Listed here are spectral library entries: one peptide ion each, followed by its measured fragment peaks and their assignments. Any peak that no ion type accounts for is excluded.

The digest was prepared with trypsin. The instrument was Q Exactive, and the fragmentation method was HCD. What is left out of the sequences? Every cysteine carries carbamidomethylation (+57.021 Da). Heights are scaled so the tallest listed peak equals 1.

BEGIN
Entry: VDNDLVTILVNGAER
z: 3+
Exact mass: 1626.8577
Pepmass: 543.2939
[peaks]
158.092; 0.07 y1-NH3
173.128; 0.06 int VT-CO
175.118; 0.41 y1
183.112; 0.03 int VT-H2O
185.164; 0.21 int LV-CO
187.107; 0.08 a2
187.144; 0.16 int TI-CO
199.180; 0.11 int IL-CO
201.123; 0.13 int VT
213.159; 0.13 int LV
215.101; 0.07 b2
215.138; 0.12 int TI
227.174; 0.10 int IL
229.117; 0.08 int DL
230.076; 0.10 int DN
243.109; 0.03 int NGA
304.160; 0.08 y2
343.160; 0.13 int NDL
345.103; 0.16 int DND
432.219; 0.37 y4
442.228; 0.03 int NDLV
444.170; 0.14 b4
458.186; 0.11 int DNDL
529.237; 0.19 y5-NH3
540.229; 0.06 b5-NH3
546.261; 1.00 y5
557.250; 0.18 b5
628.302; 0.12 y6-NH3
645.329; 0.89 y6
656.319; 0.08 b6
739.361; 0.18 b7-H2O
741.384; 0.08 y7-NH3
757.373; 0.06 b7
758.411; 0.46 y7
852.444; 0.08 b8-H2O
871.492; 0.10 y8
972.544; 0.09 y9
END
Conf.: 99%